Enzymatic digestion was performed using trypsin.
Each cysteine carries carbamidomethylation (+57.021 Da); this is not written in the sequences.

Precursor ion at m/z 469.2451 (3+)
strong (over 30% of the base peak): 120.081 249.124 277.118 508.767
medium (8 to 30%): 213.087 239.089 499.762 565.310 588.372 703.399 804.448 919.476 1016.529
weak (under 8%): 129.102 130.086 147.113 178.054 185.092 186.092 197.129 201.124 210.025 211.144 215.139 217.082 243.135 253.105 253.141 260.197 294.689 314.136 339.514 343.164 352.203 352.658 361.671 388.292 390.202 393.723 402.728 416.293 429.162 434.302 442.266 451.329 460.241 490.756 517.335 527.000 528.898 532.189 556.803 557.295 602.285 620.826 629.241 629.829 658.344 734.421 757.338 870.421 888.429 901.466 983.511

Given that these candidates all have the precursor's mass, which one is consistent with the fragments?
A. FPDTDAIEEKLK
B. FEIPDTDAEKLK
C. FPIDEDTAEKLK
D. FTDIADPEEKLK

Result: B, FEIPDTDAEKLK.

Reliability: high, 99%
Peaks accounted for: 147.11 = y1 | 260.20 = y2 | 388.29 = y3 | 517.34 = y4 | 588.37 = y5 | 294.69 = y5(2+) | 703.40 = y6 | 352.20 = y6(2+) | 804.45 = y7 | 402.73 = y7(2+) | 919.48 = y8 | 460.24 = y8(2+) | 1016.53 = y9 | 508.77 = y9(2+) | 339.51 = y9(3+) | 565.31 = y10(2+) | 629.83 = y11(2+) | 277.12 = b2 | 390.20 = b3 | 602.29 = b5 | 129.10 = y1-H2O | 130.09 = y1-NH3 | 393.72 = y7-H2O(2+) | 901.47 = y8-H2O | 499.76 = y9-H2O(2+) | 620.83 = y11-H2O(2+) | 249.12 = a2 | 185.09 = int. PD-CO | 211.14 = int. IP | 213.09 = int. PD | 215.14 = int. EI-CO | 217.08 = int. DT | 243.14 = int. EI | 314.14 = int. PDT | 429.16 = int. PDTD | 442.27 = int. AEKL | 629.24 = int. PDTDAE | 120.08 = Imm-F